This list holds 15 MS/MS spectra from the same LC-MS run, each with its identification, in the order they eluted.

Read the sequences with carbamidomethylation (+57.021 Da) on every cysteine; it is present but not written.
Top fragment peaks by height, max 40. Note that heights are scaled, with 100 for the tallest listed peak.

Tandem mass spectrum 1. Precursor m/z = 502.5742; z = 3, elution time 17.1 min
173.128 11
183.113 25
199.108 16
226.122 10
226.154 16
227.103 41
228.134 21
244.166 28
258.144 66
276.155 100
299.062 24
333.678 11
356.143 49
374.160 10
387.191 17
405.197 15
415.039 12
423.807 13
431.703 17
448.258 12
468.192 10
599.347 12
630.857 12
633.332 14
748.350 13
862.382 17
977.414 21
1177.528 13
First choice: LNTSLDNDADKGDK, probability 90%
Error: +0.2 ppm; Residues the ladder does not order: L1-N2, S4-L5, A9-K14
Labelled peaks: 228.134 is b2; 977.414 is y9; 431.703 is y8++; 862.382 is y8; 633.332 is y6; 1177.528 is y11; 748.350 is y7

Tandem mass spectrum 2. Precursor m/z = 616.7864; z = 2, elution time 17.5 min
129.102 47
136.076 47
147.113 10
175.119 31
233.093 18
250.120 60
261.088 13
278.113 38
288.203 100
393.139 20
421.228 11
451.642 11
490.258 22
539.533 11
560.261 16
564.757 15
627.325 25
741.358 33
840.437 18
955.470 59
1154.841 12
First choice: NYDVNHSDLR, probability 99%
Error: +0.1 ppm; Residues the ladder does not order: N1-Y2, S7-D8
Labelled peaks: 288.203 is y2; 250.120 is a2; 955.470 is y8; 136.076 is Y immonium; 278.113 is b2; 741.358 is y6; 175.119 is y1; 627.325 is y5; 490.258 is y4; 393.139 is b3; 840.437 is y7; 261.088 is b2-NH3

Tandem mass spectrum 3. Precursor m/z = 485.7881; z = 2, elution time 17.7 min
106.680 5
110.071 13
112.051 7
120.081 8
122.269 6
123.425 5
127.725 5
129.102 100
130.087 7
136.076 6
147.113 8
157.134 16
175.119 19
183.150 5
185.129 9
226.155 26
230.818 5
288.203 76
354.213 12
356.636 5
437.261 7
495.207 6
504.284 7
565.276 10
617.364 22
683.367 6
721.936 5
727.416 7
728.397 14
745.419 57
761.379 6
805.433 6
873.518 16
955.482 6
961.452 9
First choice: PKQITDIR, probability 99%
Error: +0.9 ppm; Residues the ladder does not order: T5-D6
Labelled peaks: 288.203 is y2; 745.419 is y6; 226.155 is b2; 617.364 is y5; 175.119 is y1; 873.518 is y7; 728.397 is y6-NH3; 354.213 is b3; 504.284 is y4; 727.416 is y6-H2O; 437.261 is y7++; 683.367 is b6

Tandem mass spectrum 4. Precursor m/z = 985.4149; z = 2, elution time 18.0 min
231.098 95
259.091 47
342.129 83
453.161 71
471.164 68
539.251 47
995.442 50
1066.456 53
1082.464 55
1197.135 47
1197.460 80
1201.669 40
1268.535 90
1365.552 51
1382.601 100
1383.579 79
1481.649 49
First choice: EETEVNADSAEQQNYDK, probability 90%
Error: -1.6 ppm; Residues the ladder does not order: T3-E4, A7-D8, A10-Q13, N14-K17
Labelled peaks: 1382.601 is y12; 231.098 is a2; 1268.535 is y11; 342.129 is b3-H2O; 471.164 is b4-H2O; 1082.464 is y9; 1365.552 is y12-NH3; 995.442 is y8; 1481.649 is y13; 259.091 is b2; 539.251 is y4

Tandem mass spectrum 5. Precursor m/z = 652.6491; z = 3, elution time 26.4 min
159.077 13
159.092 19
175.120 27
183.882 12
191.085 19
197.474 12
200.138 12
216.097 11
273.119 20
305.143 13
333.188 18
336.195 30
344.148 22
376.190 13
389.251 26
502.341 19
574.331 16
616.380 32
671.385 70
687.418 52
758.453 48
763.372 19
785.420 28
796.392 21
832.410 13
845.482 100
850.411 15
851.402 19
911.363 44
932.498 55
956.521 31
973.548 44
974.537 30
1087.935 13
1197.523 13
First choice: TSHNNNNEIFNPQLSAR, probability 90%
Error: +0.5 ppm; Residues the ladder does not order: T1-E8, Q13-L14, S15-A16
Labelled peaks: 671.385 is y6; 932.498 is y8; 911.363 is b8; 336.195 is y6++; 785.420 is y7; 175.120 is y1; 333.188 is y3; 574.331 is y5
Probable second peptide in the scan: YKNSAAGASMQSAANITLR/3 at m/z 652.00, with 389.251 is y3; 616.380 is y5; 687.418 is y6; 758.453 is y7; 763.372 is b8; 845.482 is y8; 850.411 is b9; 973.548 is y9

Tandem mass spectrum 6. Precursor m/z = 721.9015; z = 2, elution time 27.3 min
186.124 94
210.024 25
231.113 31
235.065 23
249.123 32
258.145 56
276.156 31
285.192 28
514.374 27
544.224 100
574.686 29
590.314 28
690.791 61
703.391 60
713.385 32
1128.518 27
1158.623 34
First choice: GKVNNNLLNSIEK, probability 90%
Error: -0.3 ppm; Residues the ladder does not order: G1-K2, N4-L7, N9-I11, E12-K13
Labelled peaks: 186.124 is b2; 703.391 is y6; 258.145 is y2-H2O; 1158.623 is y10; 713.385 is prec-NH3++; 276.156 is y2; 590.314 is y5; 285.192 is b3

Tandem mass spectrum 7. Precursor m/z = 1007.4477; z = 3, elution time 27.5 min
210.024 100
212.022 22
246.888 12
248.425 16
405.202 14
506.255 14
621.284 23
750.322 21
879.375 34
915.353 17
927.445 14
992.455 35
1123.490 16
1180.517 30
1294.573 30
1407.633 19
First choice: NKNNNNNNNIDNTELNGMIEEDTGNSK, probability 90%
Error: +1.3 ppm; Residues the ladder does not order: N1-E14, G24-K27
Labelled peaks: 992.455 is y9; 879.375 is y8; 1294.573 is y12; 1180.517 is y11; 621.284 is y6; 750.322 is y7; 1407.633 is y13; 1123.490 is y10; 405.202 is y4; 506.255 is y5

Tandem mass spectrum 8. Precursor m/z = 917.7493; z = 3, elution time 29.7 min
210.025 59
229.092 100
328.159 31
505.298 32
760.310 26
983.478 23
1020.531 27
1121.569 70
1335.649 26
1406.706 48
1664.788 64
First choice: NNVDDLDSDVEEADVTEESAVETKK, probability 90%
Error: +0.2 ppm; Residues the ladder does not order: D4-D7, S8-V10, D14-V15, E17-V21, E22-K25
Labelled peaks: 229.092 is b2; 1121.569 is y10; 1664.788 is y15; 1406.706 is y13; 505.298 is y4; 328.159 is b3; 1020.531 is y9; 1335.649 is y12; 983.478 is y18++

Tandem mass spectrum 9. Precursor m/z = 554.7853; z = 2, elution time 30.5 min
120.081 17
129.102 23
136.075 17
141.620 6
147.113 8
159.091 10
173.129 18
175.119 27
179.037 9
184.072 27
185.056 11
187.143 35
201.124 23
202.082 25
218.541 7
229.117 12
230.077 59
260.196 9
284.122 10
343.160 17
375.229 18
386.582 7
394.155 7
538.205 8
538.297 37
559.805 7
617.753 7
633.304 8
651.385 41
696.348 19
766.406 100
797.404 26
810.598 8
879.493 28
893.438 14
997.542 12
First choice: NDIDIYSIR, probability 99%
Error: +0.0 ppm; Residues the ladder does not order: N1-D2, S7-I8
Labelled peaks: 766.406 is y6; 230.077 is b2; 651.385 is y5; 538.297 is y4; 879.493 is y7; 175.119 is y1; 202.082 is a2; 201.124 is SI internal; 173.129 is SI-CO internal; 375.229 is y3; 343.160 is b3; 136.075 is Y immonium; 229.117 is DI internal

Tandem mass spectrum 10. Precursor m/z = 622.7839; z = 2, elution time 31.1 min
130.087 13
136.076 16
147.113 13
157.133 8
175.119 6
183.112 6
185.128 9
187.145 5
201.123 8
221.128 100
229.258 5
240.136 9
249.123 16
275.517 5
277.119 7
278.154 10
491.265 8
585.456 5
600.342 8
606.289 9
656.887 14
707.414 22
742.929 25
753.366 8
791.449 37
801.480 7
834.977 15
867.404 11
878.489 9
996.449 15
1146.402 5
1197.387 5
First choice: TFENFDNVMK, probability 99%
Error: -0.9 ppm; Residues the ladder does not order: T1-F2, N7-V8
Labelled peaks: 221.128 is a2; 249.123 is b2; 996.449 is y8; 147.113 is y1; 130.087 is y1-NH3; 867.404 is y7; 278.154 is y2; 606.289 is y5; 753.366 is y6; 491.265 is y4; 277.119 is FE internal

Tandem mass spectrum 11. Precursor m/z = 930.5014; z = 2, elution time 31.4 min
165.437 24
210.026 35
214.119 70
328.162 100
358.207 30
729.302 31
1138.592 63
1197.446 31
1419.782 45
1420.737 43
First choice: VNNIPAIPNENINVPNK, probability 90%
Error: -1.0 ppm; Residues the ladder does not order: V1-N2, P5-I7, P8-V14, P15-K17
Labelled peaks: 328.162 is b3; 214.119 is b2; 1138.592 is y10; 1419.782 is y13; 358.207 is y3

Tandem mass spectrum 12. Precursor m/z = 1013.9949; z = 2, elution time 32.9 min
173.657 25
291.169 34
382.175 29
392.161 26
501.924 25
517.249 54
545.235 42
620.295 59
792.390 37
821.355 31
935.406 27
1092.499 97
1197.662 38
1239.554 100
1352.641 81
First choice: LGNNYIIFGQDTAGSGQSGK, probability 90%
Error: -0.2 ppm; Residues the ladder does not order: L1-I6, G9-D11, T12-A13, G14-Q17, S18-K20
Labelled peaks: 1239.554 is y13; 1092.499 is y12; 1352.641 is y14; 620.295 is y7; 545.235 is b5-NH3; 792.390 is y9; 291.169 is y3; 382.175 is b4-NH3

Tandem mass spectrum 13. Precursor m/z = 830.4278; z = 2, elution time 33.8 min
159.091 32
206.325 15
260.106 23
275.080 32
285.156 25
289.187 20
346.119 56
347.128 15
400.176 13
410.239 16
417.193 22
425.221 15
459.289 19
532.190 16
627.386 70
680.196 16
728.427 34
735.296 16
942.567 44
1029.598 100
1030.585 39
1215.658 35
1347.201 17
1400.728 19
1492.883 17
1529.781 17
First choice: VCGGAWSLTTPAAVAAK, probability 99%
Error: -2.4 ppm; Residues the ladder does not order: V1-C2, G3-A5, L8-T9, P11-A12, A13-V14, A15-K17
Labelled peaks: 1029.598 is y11; 627.386 is y7; 346.119 is CGGA internal; 942.567 is y10; 1215.658 is y12; 728.427 is y8; 159.091 is W immonium; 275.080 is CGG internal; 260.106 is b2; 289.187 is y3; 1400.728 is y15; 459.289 is y5; 410.239 is PAAVA internal

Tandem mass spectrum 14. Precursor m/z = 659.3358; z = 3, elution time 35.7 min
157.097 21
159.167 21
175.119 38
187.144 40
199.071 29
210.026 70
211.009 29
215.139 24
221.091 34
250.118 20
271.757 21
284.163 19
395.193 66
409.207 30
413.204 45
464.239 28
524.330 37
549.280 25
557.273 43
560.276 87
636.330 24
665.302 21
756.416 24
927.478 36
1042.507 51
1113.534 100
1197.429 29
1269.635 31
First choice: ESLTLYGVADGNTMHLVR, probability 90%
Error: +1.1 ppm; Residues the ladder does not order: E1-Y6, G7-V8, G11-N12, T13-M14, H15-V17
Labelled peaks: 1113.534 is y10; 1042.507 is y9; 413.204 is b4-H2O; 557.273 is y10++; 187.144 is LT-CO internal; 175.119 is y1; 524.330 is y4; 927.478 is y8; 221.091 is YG internal; 1269.635 is y12; 199.071 is b2-H2O; 464.239 is y8++; 756.416 is y6; 215.139 is LT internal; 157.097 is GV internal

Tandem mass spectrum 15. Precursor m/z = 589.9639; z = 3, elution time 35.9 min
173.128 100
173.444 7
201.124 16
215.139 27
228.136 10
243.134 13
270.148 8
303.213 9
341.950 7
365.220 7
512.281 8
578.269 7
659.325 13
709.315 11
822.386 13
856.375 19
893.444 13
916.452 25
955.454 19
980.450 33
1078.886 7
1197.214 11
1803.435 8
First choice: IEEINTLVFMCDKR, probability 90%
Error: +0.2 ppm; Residues the ladder does not order: I1-E2, E3-L7, C11-D12, K13-R14
Labelled peaks: 215.139 is a2; 955.454 is y7; 856.375 is y6; 243.134 is b2; 709.315 is y5; 303.213 is y2; 578.269 is y4

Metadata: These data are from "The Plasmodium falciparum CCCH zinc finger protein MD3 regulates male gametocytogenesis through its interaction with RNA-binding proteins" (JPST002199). Experimental condition: organism: Plasmodium falciparum. The digesting enzyme was trypsin. Precursor fragmentation: HCD.